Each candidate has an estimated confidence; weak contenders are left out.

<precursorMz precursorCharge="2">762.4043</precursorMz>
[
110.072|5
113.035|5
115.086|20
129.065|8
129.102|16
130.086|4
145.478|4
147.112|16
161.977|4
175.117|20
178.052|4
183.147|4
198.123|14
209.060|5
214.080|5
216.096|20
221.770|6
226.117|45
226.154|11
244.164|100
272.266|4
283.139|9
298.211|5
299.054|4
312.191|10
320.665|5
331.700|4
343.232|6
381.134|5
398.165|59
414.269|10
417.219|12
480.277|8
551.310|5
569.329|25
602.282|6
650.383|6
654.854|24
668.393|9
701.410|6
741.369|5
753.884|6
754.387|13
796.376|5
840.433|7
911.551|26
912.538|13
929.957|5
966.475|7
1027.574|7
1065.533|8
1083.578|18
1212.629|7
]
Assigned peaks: 147.112 (y1 +K) | 244.164 (y2 +P) | 343.232 (y3 +V) | 414.269 (y4 +A) | 701.410 (y7 +TSV) | 911.551 (y9 +PI) | 654.854 (y13++) | 216.096 (b2 +TN) | 129.102 (y1-H2O) | 130.086 (y1-NH3) | 226.154 (y2-H2O) | 753.884 (parent-NH3++) | 283.139 (int. PQG) | 312.191 (int. PIT) | 398.165 (int. PQGD) | 569.329 (int. PITSVA)
Hits:
1. TNPQGDPITSVAVPK (almost certain)
PTMs: none; Formula: C66H110N18O23; Calculated mass: 1522.7991 Da; Mass error: -3.3 ppm; Share of listed intensity explained: 52%; Bond coverage: 7 of 14; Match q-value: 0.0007; Measured neutral mass: 1522.794 Da

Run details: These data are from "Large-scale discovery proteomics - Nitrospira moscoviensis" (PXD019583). The material is from Nitrospira moscoviensis. Recorded for this sample: run type: fraction series; strain: M-1; genome: NZ_CP011801.1; material: cells; medium: NOB mineral salts medium with nitrite; setting: membrane bioreactor, steady state; extract: soluble protein fraction, high pH reversed-phase fractionated; fraction: high pH fraction 3. The digestion used trypsin. Acquired on Q Exactive.